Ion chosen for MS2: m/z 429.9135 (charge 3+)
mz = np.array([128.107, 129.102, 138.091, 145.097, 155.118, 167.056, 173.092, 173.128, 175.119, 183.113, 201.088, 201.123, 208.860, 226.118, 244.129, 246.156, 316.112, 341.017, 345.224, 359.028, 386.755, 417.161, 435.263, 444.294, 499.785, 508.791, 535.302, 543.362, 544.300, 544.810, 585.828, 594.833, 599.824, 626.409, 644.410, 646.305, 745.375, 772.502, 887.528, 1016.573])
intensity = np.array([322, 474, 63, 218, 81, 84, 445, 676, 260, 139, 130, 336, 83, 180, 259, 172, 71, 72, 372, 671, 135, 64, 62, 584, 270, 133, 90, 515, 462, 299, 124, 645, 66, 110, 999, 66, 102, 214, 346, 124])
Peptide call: VTAEDKTVVVAR
Certainty: secure, 99%
Modifications: none | Chemical formula: C55H98N16O19 | Monoisotopic mass: 1286.7194 Da | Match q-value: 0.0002 | From protein: Choloylglycine hydrolase/NAAA C-terminal domain-containing protein (PMEA_00025238, A0AAU9XLW7) | Protein positions: 25-36 | Precursor neutral mass: 1286.719 Da | Stretches of unproven order: none
Annotation: 175.12 = y1 +R; 246.16 = y2 +A; 345.22 = y3 +V; 444.29 = y4 +V; 543.36 = y5 +V; 644.41 = y6 +T; 772.50 = y7 +K; 386.76 = y7^2+; 887.53 = y8 +D; 1016.57 = y9 +E; 508.79 = y9^2+; 594.83 = y11^2+ +TA; 201.12 = b2 +VT; 745.38 = b7; 435.26 = y8-H2O^2+; 499.79 = y9-H2O^2+; 535.30 = y10-H2O^2+; 585.83 = y11-H2O^2+; 183.11 = b2-H2O; 173.13 = a2; 145.10 = internal-TA-CO; 173.09 = internal-TA; 201.09 = internal-AE; 244.13 = internal-DK; 316.11 = internal-AED; 417.16 = internal-TAED

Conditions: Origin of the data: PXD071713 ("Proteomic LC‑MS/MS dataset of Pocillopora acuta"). The sample under study is from Pocillopora acuta. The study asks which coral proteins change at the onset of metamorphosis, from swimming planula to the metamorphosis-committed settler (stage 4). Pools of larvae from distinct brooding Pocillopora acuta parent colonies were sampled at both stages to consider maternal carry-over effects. Pools of 10 larvae extracted with TFA and neutralised with Tris, reduced (TCEP), alkylated (chloroacetamide), trypsin-digested and C18-desalted. NanoLC on CSH C18 with a 45 min gradient, Q Exactive HF, positive ESI, Top20 DDA. Sample details: material: whole larvae (pool of 10); time: stage 4 settler. The protease here was trypsin. The measurements used Q Exactive HF as the mass spectrometer and HCD for fragmentation.